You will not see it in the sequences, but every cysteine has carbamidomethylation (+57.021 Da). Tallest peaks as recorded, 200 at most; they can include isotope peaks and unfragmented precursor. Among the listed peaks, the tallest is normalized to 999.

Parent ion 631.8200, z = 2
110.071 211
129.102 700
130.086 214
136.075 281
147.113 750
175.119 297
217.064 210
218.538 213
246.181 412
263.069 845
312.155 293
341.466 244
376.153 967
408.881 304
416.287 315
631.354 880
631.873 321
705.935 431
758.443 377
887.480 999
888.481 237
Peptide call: M[+15.9949]DIENVEGIVK [0.99]
PTMs: oxidation on M1
Elemental formula: C53H91N13O20S
Theoretical neutral mass: 1261.6224 Da
Precursor error: +2.4 ppm
Share of listed intensity explained: 64%
Observed mass: 1261.625 Da
Residues the ladder does not order: M1-D2, N5-E7, G8-I9
Peak assignments: 887.480 [y8], 376.153 [b3], 263.069 [b2], 147.113 [y1], 129.102 [y1-H2O], 246.181 [y2], 758.443 [y7], 416.287 [y4], 312.155 [b3-CH4SO], 888.481 [y8 13C], 130.086 [y1-NH3]

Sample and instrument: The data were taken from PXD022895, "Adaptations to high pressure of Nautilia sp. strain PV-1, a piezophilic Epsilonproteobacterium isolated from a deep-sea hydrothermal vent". Origin (species): Nautilia sp. PV-1. Sample conditions: strain: PV-1; material: cells; genome: NZ_CP026530. Peptides were produced with trypsin as the protease. Spectrometer: Q Exactive HF.